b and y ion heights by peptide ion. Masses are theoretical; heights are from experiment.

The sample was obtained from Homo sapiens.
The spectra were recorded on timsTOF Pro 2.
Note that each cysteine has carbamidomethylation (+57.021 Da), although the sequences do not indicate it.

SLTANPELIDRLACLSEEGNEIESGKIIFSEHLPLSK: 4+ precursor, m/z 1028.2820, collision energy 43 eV
302.171 81 b3
373.208 66 b4
444.282 11 y4
487.251 74 b5
584.304 54 b6
662.367 99 b12(2+)
694.425 47 y6
713.346 44 b7
778.446 65 y14(2+)
826.430 65 b8
899.509 61 y16(2+)
910.499 34 y8
939.515 48 b9
942.480 100 b17(2+)
964.030 55 y17(2+)
1007.002 84 b18(2+)
1021.052 64 y18(2+)
1035.512 87 b19(2+)
1049.563 66 y19(2+)
1178.605 32 y21(2+)
1210.643 75 b11
1222.121 41 y22(2+)
1278.663 51 y23(2+)
1321.634 70 b24(2+)
1358.679 6 y24(2+)

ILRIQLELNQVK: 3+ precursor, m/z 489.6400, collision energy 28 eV
246.181 31 y2
248.684 37 b4(2+)
301.187 30 y5(2+)
374.240 22 y3
383.277 20 b3
433.777 40 b7(2+)
488.283 36 y4
496.361 25 b4
601.367 50 y5
620.872 100 y10(2+)
624.419 52 b5
677.414 95 y11(2+)
730.409 47 y6
737.503 54 b6
843.493 16 y7
866.546 42 b7
971.552 3 y8
979.630 6 b8
1084.636 19 y9
1093.673 6 b9

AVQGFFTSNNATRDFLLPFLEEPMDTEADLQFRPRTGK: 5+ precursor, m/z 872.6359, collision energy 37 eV
503.261 78 b5
551.828 100 y9(2+)
650.330 46 b6
709.381 80 y12(2+)
714.437 38 y6
751.377 69 b7
755.358 61 b14(2+)
759.905 87 y13(2+)
817.418 79 y14(2+)
828.892 22 b15(2+)
882.939 77 y15(2+)
885.434 66 b16(2+)
931.465 58 y16(2+)
941.976 94 b17(2+)
995.986 93 y17(2+)
1060.507 100 y18(2+)
1102.648 24 y9
1117.050 78 y19(2+)
1120.579 72 b20(2+)
1190.584 55 y20(2+)
1239.110 81 y21(2+)
1249.621 71 b22(2+)
1471.705 62 b26(2+)

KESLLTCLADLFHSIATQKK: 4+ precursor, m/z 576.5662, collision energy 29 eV
345.177 45 b3
403.266 64 y3
416.715 61 b7(2+)
456.767 66 y8(2+)
458.261 51 b4
530.301 61 y9(2+)
571.345 57 b5
644.356 68 y11(2+)
672.393 37 b6
679.875 100 y12(2+)
736.417 61 y13(2+)
775.467 39 y7
832.423 44 b7
912.526 64 y8

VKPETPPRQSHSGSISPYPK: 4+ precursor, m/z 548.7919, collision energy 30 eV
407.229 70 y3
591.314 82 y5
819.423 65 y15(2+)
848.451 57 y8
934.469 90 y17(2+)
935.483 100 y9

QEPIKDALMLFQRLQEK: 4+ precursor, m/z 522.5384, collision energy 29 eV
468.245 55 b4
474.767 73 y7(2+)
531.309 69 y8(2+)
596.340 6 b5
596.829 42 y9(2+)
653.371 65 y10(2+)
673.399 31 y5
688.890 68 y11(2+)
746.403 87 y12(2+)
785.924 100 b13(2+)
801.458 73 y6
810.451 76 y13(2+)
915.519 64 y15(2+)
948.526 43 y7
1061.610 19 y8

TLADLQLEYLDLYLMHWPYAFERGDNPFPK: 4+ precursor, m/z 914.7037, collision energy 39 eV
215.139 88 b2
286.176 61 b3
401.203 66 b4
465.743 89 y8(2+)
514.287 50 b5
602.330 61 y5
639.317 61 y11(2+)
642.346 44 b6
755.430 90 b7
769.375 55 y13(2+)
862.415 49 y14(2+)
884.472 67 b8
930.944 60 y15(2+)
966.992 60 b16(2+)
996.465 75 y16(2+)
1053.007 82 y17(2+)
1134.538 31 y18(2+)
1160.620 100 b10
1191.080 68 y19(2+)
1248.594 30 y20(2+)
1275.647 70 b11
1305.136 82 y21(2+)
1386.668 44 y22(2+)
1388.731 18 b12
1451.189 42 y23(2+)

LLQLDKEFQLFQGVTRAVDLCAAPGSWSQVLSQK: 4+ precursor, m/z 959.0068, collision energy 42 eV
227.175 50 b2
355.234 34 b3
362.203 54 y3
475.287 41 y4
531.783 14 y9(2+)
558.308 66 b9(2+)
560.293 42 y10(2+)
583.345 26 b5
608.820 100 y11(2+)
614.850 47 b10(2+)
644.338 51 y12(2+)
688.385 52 b11(2+)
702.414 22 y6
752.414 50 b12(2+)
780.925 53 b13(2+)
789.446 20 y7
816.414 27 y15(2+)
840.483 45 b7
958.980 43 y18(2+)
959.033 67 b16(2+)
975.526 32 y8
987.551 5 b8
994.552 43 b17(2+)
1044.086 42 b18(2+)
1062.558 38 y9
1087.555 65 y20(2+)
1101.599 80 b19(2+)
1115.609 31 b9
1119.579 23 y10
1137.089 5 y21(2+)
1158.141 40 b20(2+)
1216.632 62 y11
1228.694 53 b10
1229.629 36 y23(2+)
1238.157 36 b21(2+)
1273.675 50 b22(2+)
1287.669 36 y12
1303.163 33 y24(2+)
1309.194 33 b23(2+)
1358.706 34 y13
1359.705 10 y25(2+)
1375.762 22 b11
1429.747 52 b26(2+)
1497.269 23 y27(2+)
1566.303 21 b28(2+)

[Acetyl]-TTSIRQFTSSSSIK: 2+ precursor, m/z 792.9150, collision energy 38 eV
521.293 100 y5
601.330 48 b5
977.505 51 b8
984.500 52 y9
1064.537 39 b9
1238.601 29 b11
1325.633 77 b12
1438.717 23 b13

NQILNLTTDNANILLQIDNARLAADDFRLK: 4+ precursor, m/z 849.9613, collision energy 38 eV
243.109 20 b2
356.193 23 b3
469.277 19 b4
563.366 42 y4
583.320 14 b5
602.844 22 y10(2+)
638.362 15 y11(2+)
678.393 19 y5
695.383 17 y12(2+)
696.404 29 b6
752.897 45 y13(2+)
797.452 10 b7
809.439 44 y14(2+)
864.457 10 y7
873.468 63 y15(2+)
898.499 16 b8
930.010 71 y16(2+)
935.495 19 y8
986.552 100 y17(2+)
1013.526 21 b9
1043.094 32 y18(2+)
1048.579 30 y9
1100.116 19 y19(2+)
1127.569 8 b10
1135.634 20 y20(2+)
1192.656 25 y21(2+)
1198.606 4 b11
1250.169 14 y22(2+)
1300.693 54 y23(2+)
1302.709 8 b24(2+)
1312.649 23 b12
1351.217 24 y24(2+)
1389.760 17 y12
1407.759 12 y25(2+)
1425.733 11 b13
1617.871 7 y14
1651.901 7 b15

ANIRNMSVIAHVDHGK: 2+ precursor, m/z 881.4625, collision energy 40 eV
341.193 82 y3
456.220 36 y4
555.289 49 y5
692.347 38 y6
763.385 59 y7
886.456 9 b8
999.540 100 b9
1207.636 43 b11
1307.652 52 y12
1421.732 48 b13

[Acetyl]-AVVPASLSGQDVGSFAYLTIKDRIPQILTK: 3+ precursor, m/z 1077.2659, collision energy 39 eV
312.192 100 b3
409.245 32 b4
480.282 28 b5
567.314 35 b6
680.398 37 b7
699.440 45 y6
767.430 18 b8
1032.596 40 y18(2+)
1067.537 58 b11
1082.130 10 y19(2+)
1083.652 12 y9
1232.184 11 y22(2+)
1411.276 36 y26(2+)
1459.803 42 y27(2+)

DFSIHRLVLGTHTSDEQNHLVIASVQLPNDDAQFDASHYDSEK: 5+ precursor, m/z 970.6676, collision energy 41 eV
641.278 28 y5
699.302 69 y12(2+)
814.329 100 y14(2+)
865.369 48 y7
919.877 86 y16(2+)
968.531 55 b8
1040.448 62 y18(2+)
1051.433 56 y9
1094.530 55 b19(2+)
1133.498 50 y20(2+)
1169.017 65 y21(2+)
1225.559 92 y22(2+)
1326.560 33 y11
1385.717 48 b25(2+)
1477.791 6 b13